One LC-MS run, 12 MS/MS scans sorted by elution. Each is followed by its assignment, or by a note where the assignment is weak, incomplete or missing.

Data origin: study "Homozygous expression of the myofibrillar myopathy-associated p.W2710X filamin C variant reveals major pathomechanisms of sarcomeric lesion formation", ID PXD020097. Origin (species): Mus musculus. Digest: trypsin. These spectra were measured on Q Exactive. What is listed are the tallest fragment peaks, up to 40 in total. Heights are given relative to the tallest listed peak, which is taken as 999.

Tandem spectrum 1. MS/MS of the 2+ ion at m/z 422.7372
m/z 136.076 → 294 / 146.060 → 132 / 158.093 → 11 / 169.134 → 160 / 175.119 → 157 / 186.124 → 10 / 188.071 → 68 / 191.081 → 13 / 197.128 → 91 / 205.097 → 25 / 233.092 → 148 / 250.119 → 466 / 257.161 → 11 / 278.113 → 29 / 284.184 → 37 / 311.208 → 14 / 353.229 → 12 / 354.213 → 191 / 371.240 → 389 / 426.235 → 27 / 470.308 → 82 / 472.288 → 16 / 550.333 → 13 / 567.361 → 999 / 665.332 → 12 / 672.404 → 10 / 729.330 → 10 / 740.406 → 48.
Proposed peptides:
  NYPVPVR (high)
Chemical formula: C39H61N11O10
Explained intensity: 85%
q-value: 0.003
Protein's organism: Mus musculus
Annotated peaks: imm(Y) (136.076), y(1)-NH3 (158.093), int PV-CO (169.134), y(1) (175.119), int PV (197.128), a(2) (250.119), y(2)-NH3 (257.161), b(2) (278.113), y(5)^2 (284.184), y(3)-H2O (353.229), y(3)-NH3 (354.213), y(3) (371.240), y(4) (470.308), y(5)-NH3 (550.333), y(5) (567.361)

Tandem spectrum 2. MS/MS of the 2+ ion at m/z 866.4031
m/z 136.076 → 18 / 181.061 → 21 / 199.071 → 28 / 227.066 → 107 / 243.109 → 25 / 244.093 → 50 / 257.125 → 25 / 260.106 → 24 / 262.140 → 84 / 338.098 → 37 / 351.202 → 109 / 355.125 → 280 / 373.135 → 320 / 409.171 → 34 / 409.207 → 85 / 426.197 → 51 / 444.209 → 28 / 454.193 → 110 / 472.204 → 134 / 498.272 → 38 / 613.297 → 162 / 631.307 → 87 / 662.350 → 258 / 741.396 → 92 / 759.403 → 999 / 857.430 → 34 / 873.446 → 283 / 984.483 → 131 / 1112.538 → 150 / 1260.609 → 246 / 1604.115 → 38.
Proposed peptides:
  EDQVMQQNPPK[Formyl]FDK (fairly high)
Chemical formula: C74H114N20O26S
Explained intensity: 91%
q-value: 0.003
Annotated peaks: b(2)-H2O (227.066), int QN (243.109), int DQ (244.093), int QQ (257.125), int MQ (260.106), y(2) (262.140), int PPK[Formyl] (351.202), b(3)-H2O (355.125), b(3) (373.135), y(3) (409.207), a(4) (444.209), b(4)-H2O (454.193), b(4) (472.204), int PPK[Formyl]F (498.272), int PPK[Formyl]FD (613.297), y(5) (662.350), y(6)-H2O (741.396), y(6) (759.403), y(7) (873.446), y(8)-NH3 (984.483), y(9)-NH3 (1112.538), y(10) (1260.609)

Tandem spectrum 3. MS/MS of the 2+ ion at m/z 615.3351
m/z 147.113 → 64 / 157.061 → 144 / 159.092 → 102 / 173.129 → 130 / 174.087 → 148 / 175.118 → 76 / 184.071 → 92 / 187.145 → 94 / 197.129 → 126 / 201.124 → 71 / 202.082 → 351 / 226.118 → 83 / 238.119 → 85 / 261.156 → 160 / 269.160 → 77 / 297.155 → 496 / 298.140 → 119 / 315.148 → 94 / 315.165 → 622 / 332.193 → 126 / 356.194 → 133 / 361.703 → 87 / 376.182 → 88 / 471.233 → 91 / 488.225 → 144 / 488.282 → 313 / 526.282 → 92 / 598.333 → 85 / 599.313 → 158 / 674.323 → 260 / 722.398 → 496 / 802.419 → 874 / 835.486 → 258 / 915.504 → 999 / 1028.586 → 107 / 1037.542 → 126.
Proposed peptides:
  NSILWQK[Formyl]ANK (fairly high)
Chemical formula: C55H88N16O16
Explained intensity: 68%
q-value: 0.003
Protein's organism: Mus musculus
Annotated peaks: y(1) (147.113), imm(W) (159.092), int SI-CO (173.129), a(2) (174.087), b(2)-H2O (184.071), int SI (201.124), b(2) (202.082), y(2) (261.156), b(3)-H2O (297.155), b(3)-NH3 (298.140), b(3) (315.165), y(3) (332.193), int QK[Formyl]A (356.194), int WQK[Formyl] (471.233), y(4) (488.282), y(5)-NH3 (599.313), y(6) (802.419), y(7) (915.504), y(8) (1028.586)

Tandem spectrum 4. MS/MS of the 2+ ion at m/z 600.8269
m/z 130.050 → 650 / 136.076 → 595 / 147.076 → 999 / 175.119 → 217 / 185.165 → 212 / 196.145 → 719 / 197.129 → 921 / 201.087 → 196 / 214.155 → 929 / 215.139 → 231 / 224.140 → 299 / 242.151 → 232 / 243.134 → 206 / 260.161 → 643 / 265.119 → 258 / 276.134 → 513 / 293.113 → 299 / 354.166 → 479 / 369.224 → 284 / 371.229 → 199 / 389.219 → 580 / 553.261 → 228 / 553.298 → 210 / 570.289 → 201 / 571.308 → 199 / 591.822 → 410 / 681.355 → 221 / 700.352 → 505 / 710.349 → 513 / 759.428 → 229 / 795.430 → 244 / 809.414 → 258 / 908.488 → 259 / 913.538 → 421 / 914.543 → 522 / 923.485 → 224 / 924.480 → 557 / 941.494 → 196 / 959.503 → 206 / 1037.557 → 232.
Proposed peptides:
  QLEAEKLELQ (fairly high)
Chemical formula: C52H89N13O19
Explained intensity: 45%
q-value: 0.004
Protein's organism: Mus musculus
Annotated peaks: y(1)-NH3 (130.050), y(1) (147.076), int EA (201.087), a(2) (214.155), b(2)-H2O (224.140), b(2) (242.151), y(2)-NH3 (243.134), y(2) (260.161), b(3)-NH3 (354.166), int EKL (371.229), b(5)-H2O (553.261), prec-H2O^2 (591.822), b(6)-H2O (681.355), y(6) (759.428), b(7)-NH3 (795.430), b(8)-H2O (923.485), b(8) (941.494), y(8) (959.503), b(9)-NH3 (1037.557)

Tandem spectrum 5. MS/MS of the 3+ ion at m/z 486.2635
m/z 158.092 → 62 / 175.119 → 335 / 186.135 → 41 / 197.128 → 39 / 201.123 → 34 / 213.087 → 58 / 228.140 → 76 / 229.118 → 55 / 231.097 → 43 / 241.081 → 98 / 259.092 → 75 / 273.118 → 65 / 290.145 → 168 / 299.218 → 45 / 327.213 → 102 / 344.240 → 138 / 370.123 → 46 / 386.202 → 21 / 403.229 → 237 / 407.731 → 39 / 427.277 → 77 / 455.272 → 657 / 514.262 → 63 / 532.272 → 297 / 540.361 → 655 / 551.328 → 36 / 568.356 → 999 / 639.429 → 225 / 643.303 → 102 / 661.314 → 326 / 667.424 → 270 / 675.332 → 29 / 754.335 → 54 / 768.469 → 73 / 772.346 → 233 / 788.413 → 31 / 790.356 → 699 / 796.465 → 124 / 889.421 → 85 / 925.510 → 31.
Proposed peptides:
  [Carbamidomethyl]-RIQLVEEELDR (medium)
Annotated peaks: y(1)-NH3 (158.092), y(1) (175.119), a(1) (186.135), int VE-CO (201.123), b(3)^2 (228.140), int VE (229.118), int EE-CO (231.097), int EE-H2O (241.081), int EE (259.092), y(2)-NH3 (273.118), y(2) (290.145), a(2) (299.218), b(2) (327.213), y(3)-NH3 (386.202), y(3) (403.229), a(3) (427.277), b(3) (455.272), y(4)-H2O (514.262), y(4) (532.272), a(4) (540.361), b(4)-NH3 (551.328), b(4) (568.356), a(5) (639.429), y(5)-H2O (643.303), y(5) (661.314), b(5) (667.424), a(6) (768.469), y(6)-H2O (772.346), y(6) (790.356), b(6) (796.465), y(7) (889.421), b(7) (925.510)

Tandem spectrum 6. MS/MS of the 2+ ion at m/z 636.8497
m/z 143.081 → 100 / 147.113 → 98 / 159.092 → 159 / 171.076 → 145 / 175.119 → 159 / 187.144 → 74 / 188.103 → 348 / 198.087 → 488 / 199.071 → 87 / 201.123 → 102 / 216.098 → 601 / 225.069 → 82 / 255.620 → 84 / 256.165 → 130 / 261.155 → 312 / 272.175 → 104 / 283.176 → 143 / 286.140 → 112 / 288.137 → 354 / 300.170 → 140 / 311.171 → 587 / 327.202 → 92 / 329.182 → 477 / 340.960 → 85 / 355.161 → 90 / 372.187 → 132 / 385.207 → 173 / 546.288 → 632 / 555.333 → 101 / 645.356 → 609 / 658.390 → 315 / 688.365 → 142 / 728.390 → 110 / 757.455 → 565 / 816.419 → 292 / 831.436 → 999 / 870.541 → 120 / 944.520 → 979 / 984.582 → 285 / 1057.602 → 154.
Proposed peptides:
  NTILWVK[Formyl]ENK (fairly high)
Chemical formula: C58H93N15O17
Explained intensity: 68%
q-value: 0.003
Protein's organism: Mus musculus
Annotated peaks: y(1) (147.113), imm(W) (159.092), a(2) (188.103), b(2)-H2O (198.087), b(2)-NH3 (199.071), b(2) (216.098), int VK[Formyl] (256.165), y(2) (261.155), int LW-CO (272.175), int K[Formyl]E (286.140), int LW (300.170), b(3)-H2O (311.171), b(3) (329.182), y(3)-H2O (372.187), int VK[Formyl]E (385.207), y(4) (546.288), y(5) (645.356), y(6) (831.436), y(7) (944.520), y(8) (1057.602)

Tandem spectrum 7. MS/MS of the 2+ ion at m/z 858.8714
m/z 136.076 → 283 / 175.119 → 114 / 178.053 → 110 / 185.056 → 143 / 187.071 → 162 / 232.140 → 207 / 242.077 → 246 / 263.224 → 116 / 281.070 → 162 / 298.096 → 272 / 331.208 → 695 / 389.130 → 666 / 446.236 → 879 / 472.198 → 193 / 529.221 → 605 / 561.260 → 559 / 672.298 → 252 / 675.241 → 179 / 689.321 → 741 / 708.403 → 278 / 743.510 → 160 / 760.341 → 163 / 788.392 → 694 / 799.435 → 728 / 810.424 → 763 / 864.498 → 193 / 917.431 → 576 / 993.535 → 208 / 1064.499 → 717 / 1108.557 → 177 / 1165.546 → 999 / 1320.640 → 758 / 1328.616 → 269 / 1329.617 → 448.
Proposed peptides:
  DSGEYTFEVQN[Deamidated]DVGR (high)
Chemical formula: C72H105N19O30
Explained intensity: 60%
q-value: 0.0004
Protein's organism: Mus musculus
Annotated peaks: imm(Y) (136.076), y(1) (175.119), b(2)-H2O (185.056), int GE (187.071), y(2) (232.140), b(3)-H2O (242.077), y(3) (331.208), b(4) (389.130), y(4) (446.236), y(5) (561.260), y(6)-NH3 (672.298), y(6) (689.321), y(7) (788.392), y(8) (917.431), y(9) (1064.499), y(10) (1165.546), y(11) (1328.616)

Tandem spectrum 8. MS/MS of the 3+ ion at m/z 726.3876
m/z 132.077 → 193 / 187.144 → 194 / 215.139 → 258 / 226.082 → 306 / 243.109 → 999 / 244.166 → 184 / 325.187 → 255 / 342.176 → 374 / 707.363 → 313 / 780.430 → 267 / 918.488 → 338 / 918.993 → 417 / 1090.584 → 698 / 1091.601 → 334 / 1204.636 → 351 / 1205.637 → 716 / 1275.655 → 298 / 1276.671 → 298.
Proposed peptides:
  NQVPINVHANPGK[Formyl]YIIESR (very low)
Annotated peaks: b(2)-NH3 (226.082), b(2) (243.109), int QVP (325.187), b(3) (342.176), y(6) (780.430), y(16)^2 (918.488), y(16)^2 isotope (918.993), y(9) (1090.584), y(10) (1204.636), y(11) (1275.655)

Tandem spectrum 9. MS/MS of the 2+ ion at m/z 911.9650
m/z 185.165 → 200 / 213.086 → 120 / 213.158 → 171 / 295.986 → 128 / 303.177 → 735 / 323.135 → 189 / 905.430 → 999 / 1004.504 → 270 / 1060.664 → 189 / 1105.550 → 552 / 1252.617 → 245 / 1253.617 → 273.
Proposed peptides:
  VIETQFTVSGLTEDQR (fairly high)
Chemical formula: C78H127N21O29
Explained intensity: 85%
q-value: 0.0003
Protein's organism: Mus musculus
Annotated peaks: a(2) (185.165), b(2) (213.158), y(2) (303.177), y(8) (905.430), y(9) (1004.504), y(10) (1105.550), y(11) (1252.617), y(11) isotope (1253.617)

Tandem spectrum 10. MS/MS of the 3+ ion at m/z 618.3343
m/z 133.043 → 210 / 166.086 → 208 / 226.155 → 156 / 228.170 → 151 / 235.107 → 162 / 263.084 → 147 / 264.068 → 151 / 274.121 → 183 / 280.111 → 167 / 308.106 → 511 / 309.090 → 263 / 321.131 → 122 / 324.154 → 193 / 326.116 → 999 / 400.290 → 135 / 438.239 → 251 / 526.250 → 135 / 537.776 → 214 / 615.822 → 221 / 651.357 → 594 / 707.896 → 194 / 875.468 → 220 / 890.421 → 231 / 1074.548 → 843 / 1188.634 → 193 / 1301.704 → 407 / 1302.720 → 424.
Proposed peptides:
  VKPKPPEPEDLAIIC[Carbamidomethyl]F (fairly high)
Chemical formula: C86H137N19O24S
Explained intensity: 47%
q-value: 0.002
Protein's organism: Mus musculus
Annotated peaks: imm(C(cam)) (133.043), y(1) (166.086), b(2) (228.170), y(2)-H2O (308.106), int PPE (324.154), y(2) (326.116), int PEDLA (526.250), b(12)^2 (651.357), b(13)^2 (707.896), b(12) (1301.704)

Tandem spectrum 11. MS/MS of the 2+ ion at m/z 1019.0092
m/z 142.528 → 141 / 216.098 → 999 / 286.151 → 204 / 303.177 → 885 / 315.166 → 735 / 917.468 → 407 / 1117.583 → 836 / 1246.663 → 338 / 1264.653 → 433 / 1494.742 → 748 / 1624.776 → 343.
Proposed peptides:
  TNVVETEFTVTGLVEDQR (fairly high)
Chemical formula: C87H141N23O33
Explained intensity: 86%
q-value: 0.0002
Protein's organism: Mus musculus
Annotated peaks: b(2) (216.098), y(2)-NH3 (286.151), y(2) (303.177), b(3) (315.166), y(8) (917.468), y(10) (1117.583), y(11) (1264.653), y(13) (1494.742)

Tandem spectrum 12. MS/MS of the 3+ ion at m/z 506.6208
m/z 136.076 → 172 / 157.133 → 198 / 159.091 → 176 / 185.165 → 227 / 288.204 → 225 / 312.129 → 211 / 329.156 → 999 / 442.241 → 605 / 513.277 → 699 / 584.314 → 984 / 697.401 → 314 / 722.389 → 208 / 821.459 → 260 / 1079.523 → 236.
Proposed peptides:
  VIQYFAVIAAIGD[Dehydrated]R (low)
Annotated peaks: imm(Y) (136.076), a(2) (185.165), y(3)-NH3 (312.129), y(3) (329.156), y(4) (442.241), y(5) (513.277), y(6) (584.314), y(7) (697.401), b(6) (722.389), b(7) (821.459)